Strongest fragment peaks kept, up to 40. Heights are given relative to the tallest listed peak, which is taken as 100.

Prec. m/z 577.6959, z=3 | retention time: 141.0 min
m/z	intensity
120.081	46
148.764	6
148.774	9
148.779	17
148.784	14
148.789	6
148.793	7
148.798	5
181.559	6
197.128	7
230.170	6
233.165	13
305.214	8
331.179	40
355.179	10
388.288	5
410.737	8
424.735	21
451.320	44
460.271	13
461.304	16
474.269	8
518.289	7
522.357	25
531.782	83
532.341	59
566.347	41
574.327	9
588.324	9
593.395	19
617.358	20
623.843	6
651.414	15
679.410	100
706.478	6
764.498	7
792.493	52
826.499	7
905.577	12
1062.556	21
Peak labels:
m/z 451.320: y1
m/z 566.347: y2
m/z 826.499: y4
m/z 461.304: b2
m/z 532.341: b3
m/z 679.410: b4
m/z 792.493: b5
m/z 905.577: b6
m/z 651.414: a4
m/z 764.498: a5
m/z 120.081: imm. F
m/z 305.214: cleaved tag
Call: (+304.21)-GVAFILFLDK(+304.21)
Match confidence: very high
Modifications: a TMTpro tag on the N-terminus and a TMTpro tag on K10
Formula: C72[13C]14H137N13[15N]4O19
Cleavages seen: 7 of 9
Precursor neutral mass: 1730.066 Da

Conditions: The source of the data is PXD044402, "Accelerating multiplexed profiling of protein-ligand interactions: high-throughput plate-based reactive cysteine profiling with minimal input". This sample is of Homo sapiens origin. The sample: strain: HEK293T; material: cell lysate; extract: DBIA-labelled cysteine peptides, streptavidin enrichment. Proteolysis was carried out with trypsin. Measured on Orbitrap Eclipse (HCD).